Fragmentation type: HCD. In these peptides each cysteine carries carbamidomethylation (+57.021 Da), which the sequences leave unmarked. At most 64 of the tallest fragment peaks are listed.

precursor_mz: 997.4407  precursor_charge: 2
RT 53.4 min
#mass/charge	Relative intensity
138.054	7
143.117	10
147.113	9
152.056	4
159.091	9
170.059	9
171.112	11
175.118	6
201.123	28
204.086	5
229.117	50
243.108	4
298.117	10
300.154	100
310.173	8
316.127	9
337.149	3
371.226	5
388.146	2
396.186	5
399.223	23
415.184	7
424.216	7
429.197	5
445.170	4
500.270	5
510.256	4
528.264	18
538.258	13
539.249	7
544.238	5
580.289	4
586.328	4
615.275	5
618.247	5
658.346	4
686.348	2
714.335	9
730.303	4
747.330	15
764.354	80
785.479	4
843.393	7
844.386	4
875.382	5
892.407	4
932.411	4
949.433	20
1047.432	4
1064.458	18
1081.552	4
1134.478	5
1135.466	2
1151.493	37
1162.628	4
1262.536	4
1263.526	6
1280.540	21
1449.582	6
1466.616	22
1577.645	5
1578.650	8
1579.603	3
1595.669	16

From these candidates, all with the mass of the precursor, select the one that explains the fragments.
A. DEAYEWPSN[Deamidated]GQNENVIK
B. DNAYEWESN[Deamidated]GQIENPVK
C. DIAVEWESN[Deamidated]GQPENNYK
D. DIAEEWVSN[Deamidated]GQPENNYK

Best fit: C

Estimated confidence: very high
Fragment ions: y1 at 147.113, y2 at 310.173, y3 at 424.216, y4 at 538.258, y6 at 764.354, y7 at 892.407, y8 at 949.433, y9 at 1064.458, y10 at 1151.493, y11 at 1280.540, y12 at 1466.616, y13 at 1595.669, b2 at 229.117, b3 at 300.154, b4 at 399.223, b5 at 528.264, b6 at 714.335, b7 at 843.393, y6-NH3 at 747.330, y7-NH3 at 875.382, y8-NH3 at 932.411, y9-NH3 at 1047.432, y10-NH3 at 1134.478, y11-H2O at 1262.536, y11-NH3 at 1263.526, y12-NH3 at 1449.582, y13-H2O at 1577.645, y13-NH3 at 1578.650, b5-H2O at 510.256, a2 at 201.123, a4 at 371.226, a5 at 500.270, a6 at 686.348, internal AV-CO at 143.117, internal AV at 171.112, internal EW-H2O at 298.117, internal EW at 316.127, internal SN[Deamidated]GQ at 388.146, internal EWE at 445.170, internal VEWE at 544.238, internal PENNY at 618.247, Imm-W at 159.091